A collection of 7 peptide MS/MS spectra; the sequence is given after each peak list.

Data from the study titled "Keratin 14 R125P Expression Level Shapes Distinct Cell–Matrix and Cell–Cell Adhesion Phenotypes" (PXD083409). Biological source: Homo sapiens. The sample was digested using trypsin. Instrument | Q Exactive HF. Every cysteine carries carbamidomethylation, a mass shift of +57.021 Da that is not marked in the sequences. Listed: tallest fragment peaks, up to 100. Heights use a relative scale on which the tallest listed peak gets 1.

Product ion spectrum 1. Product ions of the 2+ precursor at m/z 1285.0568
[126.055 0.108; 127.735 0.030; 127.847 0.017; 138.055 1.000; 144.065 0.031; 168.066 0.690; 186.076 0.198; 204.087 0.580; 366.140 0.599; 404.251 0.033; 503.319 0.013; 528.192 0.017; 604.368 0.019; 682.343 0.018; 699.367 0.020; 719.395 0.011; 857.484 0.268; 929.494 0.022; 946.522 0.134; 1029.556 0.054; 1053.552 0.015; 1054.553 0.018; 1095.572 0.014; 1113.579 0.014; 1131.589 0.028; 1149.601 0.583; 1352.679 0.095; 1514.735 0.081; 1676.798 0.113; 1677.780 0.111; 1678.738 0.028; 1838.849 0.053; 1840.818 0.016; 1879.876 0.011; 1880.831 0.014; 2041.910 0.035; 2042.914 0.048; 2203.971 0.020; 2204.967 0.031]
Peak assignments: {"oxonium HexNAc fragment": 138.055, "oxonium HexNAc fragment": 144.065, "oxonium HexNAc-2H2O": 168.066, "oxonium HexNAc-H2O": 186.076, "oxonium HexNAc": 204.087, "oxonium HexHexNAc": 366.140, "y4": 404.251, "y5": 503.319, "oxonium Hex2HexNAc": 528.192, "y6": 604.368, "b7-NH3": 682.343, "b7": 699.367, "y7": 719.395, "Y0": 946.522, "Y1": 1149.601, "Y2": 1352.679, "Y3": 1514.735, "Y4": 1676.798, "Y5": 1838.849}
Top candidate: LN[Glycan:HexNAc4Hex5]DTVGVTK
Probability: 90%

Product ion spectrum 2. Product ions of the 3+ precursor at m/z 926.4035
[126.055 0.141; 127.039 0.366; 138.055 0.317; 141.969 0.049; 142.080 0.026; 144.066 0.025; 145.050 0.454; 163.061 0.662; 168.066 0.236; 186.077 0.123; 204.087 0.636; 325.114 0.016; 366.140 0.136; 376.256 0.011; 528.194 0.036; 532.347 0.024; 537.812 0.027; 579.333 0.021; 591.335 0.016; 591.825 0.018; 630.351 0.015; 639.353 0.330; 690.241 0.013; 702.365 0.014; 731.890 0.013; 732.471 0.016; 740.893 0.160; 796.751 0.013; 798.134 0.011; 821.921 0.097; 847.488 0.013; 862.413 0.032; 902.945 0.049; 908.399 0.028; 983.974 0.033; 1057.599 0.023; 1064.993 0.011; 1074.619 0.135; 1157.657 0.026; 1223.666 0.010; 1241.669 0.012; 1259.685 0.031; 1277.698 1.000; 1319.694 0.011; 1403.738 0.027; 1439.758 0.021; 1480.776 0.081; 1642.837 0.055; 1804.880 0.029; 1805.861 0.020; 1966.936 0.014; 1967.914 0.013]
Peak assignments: {"oxonium HexNAc fragment": 138.055, "oxonium HexNAc fragment": 144.066, "oxonium HexNAc-2H2O": 168.066, "oxonium HexNAc-H2O": 186.077, "oxonium HexNAc": 204.087, "oxonium HexHexNAc": 366.140, "y3": 376.256, "oxonium Hex2HexNAc": 528.194, "y5": 532.347, "Y0++": 537.812, "Y1++": 639.353, "y7": 732.471, "Y2++": 740.893, "Y3++": 821.921, "y8": 847.488, "Y4++": 902.945, "Y5++": 983.974, "Y0": 1074.619, "Y1": 1277.698, "Y2": 1480.776, "Y3": 1642.837, "Y4": 1804.880, "Y5": 1966.936}
Top candidate: LN[Glycan:HexNAc2Hex8]DTVGVTKK
Probability: 90%

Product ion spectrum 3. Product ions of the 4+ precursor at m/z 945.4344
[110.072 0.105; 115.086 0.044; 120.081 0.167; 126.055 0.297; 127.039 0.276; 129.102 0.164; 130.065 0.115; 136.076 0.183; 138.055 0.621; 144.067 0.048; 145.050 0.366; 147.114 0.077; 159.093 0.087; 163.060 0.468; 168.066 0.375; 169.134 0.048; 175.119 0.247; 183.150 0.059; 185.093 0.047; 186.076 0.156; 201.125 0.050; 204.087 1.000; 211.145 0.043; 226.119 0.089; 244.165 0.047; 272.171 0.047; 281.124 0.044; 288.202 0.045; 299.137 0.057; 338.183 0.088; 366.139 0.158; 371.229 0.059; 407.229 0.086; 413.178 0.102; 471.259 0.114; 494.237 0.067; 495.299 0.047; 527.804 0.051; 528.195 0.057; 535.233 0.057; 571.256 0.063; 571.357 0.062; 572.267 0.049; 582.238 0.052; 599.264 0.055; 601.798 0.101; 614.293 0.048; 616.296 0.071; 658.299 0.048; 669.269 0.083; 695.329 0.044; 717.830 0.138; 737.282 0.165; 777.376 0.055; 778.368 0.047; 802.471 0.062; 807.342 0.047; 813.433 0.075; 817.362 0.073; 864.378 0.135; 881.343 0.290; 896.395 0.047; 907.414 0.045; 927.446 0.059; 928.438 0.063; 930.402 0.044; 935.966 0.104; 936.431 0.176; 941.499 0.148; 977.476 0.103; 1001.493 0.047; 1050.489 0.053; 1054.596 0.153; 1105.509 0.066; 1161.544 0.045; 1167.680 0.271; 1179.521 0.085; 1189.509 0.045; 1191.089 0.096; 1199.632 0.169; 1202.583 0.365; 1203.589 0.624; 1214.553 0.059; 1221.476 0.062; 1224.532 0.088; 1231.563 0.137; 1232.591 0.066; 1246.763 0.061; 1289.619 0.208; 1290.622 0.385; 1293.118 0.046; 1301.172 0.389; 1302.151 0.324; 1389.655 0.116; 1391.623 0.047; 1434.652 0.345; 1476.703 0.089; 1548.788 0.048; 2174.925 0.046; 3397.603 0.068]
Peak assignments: {"oxonium HexNAc fragment": 138.055, "oxonium HexNAc fragment": 144.067, "oxonium HexNAc-2H2O": 168.066, "y1": 175.119, "oxonium HexNAc-H2O": 186.076, "oxonium HexNAc": 204.087, "oxonium HexHexNAc": 366.139, "b3": 371.229, "b7++": 407.229, "b8++": 471.259, "b9++": 527.804, "oxonium Hex2HexNAc": 528.195, "y4": 535.233, "y11++": 616.296, "y6": 737.282, "b8": 941.499, "b9": 1054.596, "b10": 1167.680, "Y0++": 1199.632, "y11-NH3": 1214.553, "y11": 1231.563, "Y1++": 1301.172}
Top candidate: KIESINQQLLPLGN[Glycan:HexNAc2Hex6]ISDNMDR with an M+2 precursor
Probability: 90%

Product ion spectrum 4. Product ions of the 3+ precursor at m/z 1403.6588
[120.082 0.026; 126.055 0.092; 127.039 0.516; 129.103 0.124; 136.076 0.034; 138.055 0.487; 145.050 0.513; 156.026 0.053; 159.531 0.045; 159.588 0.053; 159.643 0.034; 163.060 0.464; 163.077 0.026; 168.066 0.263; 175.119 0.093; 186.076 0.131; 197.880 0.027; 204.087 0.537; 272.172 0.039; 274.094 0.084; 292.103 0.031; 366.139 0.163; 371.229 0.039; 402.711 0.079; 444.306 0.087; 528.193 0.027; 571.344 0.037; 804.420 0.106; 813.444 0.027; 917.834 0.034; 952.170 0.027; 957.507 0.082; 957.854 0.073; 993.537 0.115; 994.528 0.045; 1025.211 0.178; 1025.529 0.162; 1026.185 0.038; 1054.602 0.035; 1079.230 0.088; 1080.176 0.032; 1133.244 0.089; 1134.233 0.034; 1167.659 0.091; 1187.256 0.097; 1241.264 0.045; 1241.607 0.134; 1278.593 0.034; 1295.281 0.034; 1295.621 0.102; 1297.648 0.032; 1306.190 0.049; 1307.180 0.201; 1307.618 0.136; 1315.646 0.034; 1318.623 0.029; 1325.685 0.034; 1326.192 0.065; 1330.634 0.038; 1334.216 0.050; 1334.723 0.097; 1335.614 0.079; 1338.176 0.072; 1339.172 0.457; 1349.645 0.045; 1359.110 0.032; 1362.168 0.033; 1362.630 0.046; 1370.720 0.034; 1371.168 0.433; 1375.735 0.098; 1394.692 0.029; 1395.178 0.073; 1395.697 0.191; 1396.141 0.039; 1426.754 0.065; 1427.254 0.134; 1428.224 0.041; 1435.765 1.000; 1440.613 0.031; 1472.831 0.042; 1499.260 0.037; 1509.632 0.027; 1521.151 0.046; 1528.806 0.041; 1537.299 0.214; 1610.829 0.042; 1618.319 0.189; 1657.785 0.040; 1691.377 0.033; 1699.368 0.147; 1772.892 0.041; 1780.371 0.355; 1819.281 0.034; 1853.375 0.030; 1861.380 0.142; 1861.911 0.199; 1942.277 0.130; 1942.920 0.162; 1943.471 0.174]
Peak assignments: {"oxonium HexNAc fragment": 138.055, "oxonium HexNAc-2H2O": 168.066, "y1": 175.119, "oxonium HexNAc-H2O": 186.076, "oxonium HexNAc": 204.087, "oxonium HexHexNAc": 366.139, "b3": 371.229, "y6++": 402.711, "y3": 444.306, "oxonium Hex2HexNAc": 528.193, "b5": 571.344, "y6": 804.420, "b7": 813.444, "Y1+++": 957.507, "Y2+++": 1025.211, "b9": 1054.602, "Y3+++": 1079.230, "Y4+++": 1133.244, "b10": 1167.659, "Y5+++": 1187.256, "Y0++": 1334.216, "Y0++ iso1": 1334.723, "Y1++": 1435.765, "Y2++": 1537.299, "Y3++": 1618.319, "Y4++": 1699.368, "Y5++": 1780.371}
Top candidate: KIESINQQLLPLGNISDNMDRIR plus an N-glycan near 1541 Da; its composition is open, taking the precursor as the M+1 isotope peak
Probability: 90%

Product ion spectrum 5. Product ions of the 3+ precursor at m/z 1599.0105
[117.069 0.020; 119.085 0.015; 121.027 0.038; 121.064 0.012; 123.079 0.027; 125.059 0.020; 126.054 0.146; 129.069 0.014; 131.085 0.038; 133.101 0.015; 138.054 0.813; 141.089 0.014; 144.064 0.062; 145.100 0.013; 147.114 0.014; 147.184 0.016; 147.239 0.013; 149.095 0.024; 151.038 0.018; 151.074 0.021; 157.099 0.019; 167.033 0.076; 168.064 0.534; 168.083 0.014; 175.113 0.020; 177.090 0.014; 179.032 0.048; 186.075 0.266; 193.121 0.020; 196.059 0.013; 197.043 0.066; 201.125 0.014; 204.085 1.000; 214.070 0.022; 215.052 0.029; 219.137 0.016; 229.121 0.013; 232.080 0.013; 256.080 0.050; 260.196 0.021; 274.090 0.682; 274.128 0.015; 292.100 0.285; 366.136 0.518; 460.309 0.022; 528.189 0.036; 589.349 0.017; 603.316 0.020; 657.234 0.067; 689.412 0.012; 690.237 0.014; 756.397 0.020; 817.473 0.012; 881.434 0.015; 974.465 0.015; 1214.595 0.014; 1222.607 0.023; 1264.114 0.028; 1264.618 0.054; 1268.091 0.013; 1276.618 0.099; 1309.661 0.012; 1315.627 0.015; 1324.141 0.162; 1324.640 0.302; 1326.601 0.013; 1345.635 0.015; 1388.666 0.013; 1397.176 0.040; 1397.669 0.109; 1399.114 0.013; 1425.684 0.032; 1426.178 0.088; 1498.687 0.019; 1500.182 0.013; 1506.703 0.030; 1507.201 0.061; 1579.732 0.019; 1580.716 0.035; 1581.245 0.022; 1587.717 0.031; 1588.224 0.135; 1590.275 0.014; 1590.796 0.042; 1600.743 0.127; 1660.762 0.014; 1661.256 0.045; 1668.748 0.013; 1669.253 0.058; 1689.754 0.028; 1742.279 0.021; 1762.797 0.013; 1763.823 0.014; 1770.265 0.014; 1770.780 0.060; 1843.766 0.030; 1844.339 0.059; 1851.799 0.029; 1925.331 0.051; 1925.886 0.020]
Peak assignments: {"oxonium HexNAc fragment": 138.054, "oxonium HexNAc fragment": 144.064, "y1": 147.114, "oxonium HexNAc-2H2O": 168.064, "oxonium HexNAc-H2O": 186.075, "internal-LS": 201.125, "oxonium HexNAc": 204.085, "y2": 260.196, "oxonium NeuAc-H2O": 274.090, "oxonium NeuAc": 292.100, "oxonium HexHexNAc": 366.136, "y4": 460.309, "oxonium Hex2HexNAc": 528.189, "y5": 589.349, "oxonium HexHexNAcNeuAc": 657.234, "b7": 756.397, "y7": 817.473, "b9": 974.465, "Y0++": 1222.607, "Y1++": 1324.141, "Y1++ iso1": 1324.640, "Y1+Fuc++": 1397.176, "Y1+Fuc++ iso1": 1397.669, "Y2++": 1425.684, "Y2++ iso1": 1426.178, "Y3++": 1506.703, "Y3++ iso1": 1507.201, "Y4++": 1587.717, "Y5++": 1668.748}
Top candidate: SRAQEALSMGN[Glycan:HexNAc4Hex5Fuc1NeuAc2]ATFYEVESILK
Probability: 90%

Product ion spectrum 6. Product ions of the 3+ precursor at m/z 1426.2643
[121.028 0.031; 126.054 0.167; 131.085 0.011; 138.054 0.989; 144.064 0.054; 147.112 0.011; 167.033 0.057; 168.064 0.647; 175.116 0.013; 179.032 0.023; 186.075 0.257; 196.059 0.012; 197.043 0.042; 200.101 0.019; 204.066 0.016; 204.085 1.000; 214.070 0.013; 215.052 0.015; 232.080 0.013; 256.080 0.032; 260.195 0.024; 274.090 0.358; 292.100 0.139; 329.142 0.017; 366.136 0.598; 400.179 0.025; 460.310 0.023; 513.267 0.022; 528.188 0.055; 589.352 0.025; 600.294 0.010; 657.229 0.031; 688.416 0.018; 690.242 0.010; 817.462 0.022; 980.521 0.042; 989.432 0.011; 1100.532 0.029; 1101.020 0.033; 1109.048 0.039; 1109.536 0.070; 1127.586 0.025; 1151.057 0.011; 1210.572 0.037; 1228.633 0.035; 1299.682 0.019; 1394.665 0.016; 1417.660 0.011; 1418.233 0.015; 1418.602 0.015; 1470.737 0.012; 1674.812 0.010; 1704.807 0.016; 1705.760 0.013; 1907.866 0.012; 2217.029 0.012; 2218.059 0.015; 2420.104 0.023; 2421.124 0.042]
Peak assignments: {"oxonium HexNAc fragment": 138.054, "oxonium HexNAc fragment": 144.064, "y1": 147.112, "oxonium HexNAc-2H2O": 168.064, "oxonium HexNAc-H2O": 186.075, "b2": 200.101, "oxonium HexNAc": 204.085, "y2": 260.195, "oxonium NeuAc-H2O": 274.090, "oxonium NeuAc": 292.100, "b3": 329.142, "oxonium HexHexNAc": 366.136, "b4": 400.179, "y4": 460.310, "b5": 513.267, "oxonium Hex2HexNAc": 528.188, "y5": 589.352, "b6": 600.294, "oxonium HexHexNAcNeuAc": 657.229, "y6": 688.416, "y7": 817.462, "y8": 980.521, "b10": 989.432, "Y0++": 1109.048, "y9": 1127.586, "Y1++": 1210.572, "y10": 1228.633, "y11": 1299.682, "y13": 1470.737, "y15": 1704.807}
Top candidate: AQEALSM[Oxidation]GNATFYEVESILK with an N-glycan of about 2060 Da, composition not settled
Probability: 90%

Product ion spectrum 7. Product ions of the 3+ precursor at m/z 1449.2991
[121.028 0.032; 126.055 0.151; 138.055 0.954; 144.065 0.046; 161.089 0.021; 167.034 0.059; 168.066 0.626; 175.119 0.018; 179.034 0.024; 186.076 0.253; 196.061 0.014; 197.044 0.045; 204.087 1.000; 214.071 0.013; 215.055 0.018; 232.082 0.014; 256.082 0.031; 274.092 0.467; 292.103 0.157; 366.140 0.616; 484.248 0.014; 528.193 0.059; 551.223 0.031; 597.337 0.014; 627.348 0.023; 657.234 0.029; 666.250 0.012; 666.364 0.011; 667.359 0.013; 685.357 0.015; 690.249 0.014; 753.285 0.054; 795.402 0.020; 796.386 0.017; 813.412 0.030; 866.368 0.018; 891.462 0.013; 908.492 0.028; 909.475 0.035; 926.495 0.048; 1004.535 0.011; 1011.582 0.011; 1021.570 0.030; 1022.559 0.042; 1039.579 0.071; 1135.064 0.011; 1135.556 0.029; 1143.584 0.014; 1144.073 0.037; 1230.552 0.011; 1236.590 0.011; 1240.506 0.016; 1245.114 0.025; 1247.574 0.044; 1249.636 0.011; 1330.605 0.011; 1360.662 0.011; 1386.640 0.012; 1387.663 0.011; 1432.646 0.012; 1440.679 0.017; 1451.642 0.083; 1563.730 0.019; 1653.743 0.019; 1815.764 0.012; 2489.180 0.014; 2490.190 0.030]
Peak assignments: {"oxonium HexNAc fragment": 138.055, "oxonium HexNAc fragment": 144.065, "oxonium HexNAc-2H2O": 168.066, "y1": 175.119, "oxonium HexNAc-H2O": 186.076, "oxonium HexNAc": 204.087, "oxonium NeuAc-H2O": 274.092, "oxonium NeuAc": 292.103, "oxonium HexHexNAc": 366.140, "oxonium Hex2HexNAc": 528.193, "y4": 551.223, "oxonium HexHexNAcNeuAc": 657.234, "y5": 666.250, "b6": 685.357, "y6": 753.285, "b7-H2O": 795.402, "b7-NH3": 796.386, "b7": 813.412, "y7": 866.368, "b8-H2O": 908.492, "b8-NH3": 909.475, "b8": 926.495, "a9": 1011.582, "b9-H2O": 1021.570, "b9-NH3": 1022.559, "b9": 1039.579, "Y0++": 1143.584, "y11-NH3": 1230.552, "Y1++": 1245.114, "y11": 1247.574, "y12": 1360.662}
Top candidate: IESINQQLLPLGNISDNM[Oxidation]DR, glycosylated (about 2060 Da of glycan, composition uncertain)
Probability: 90%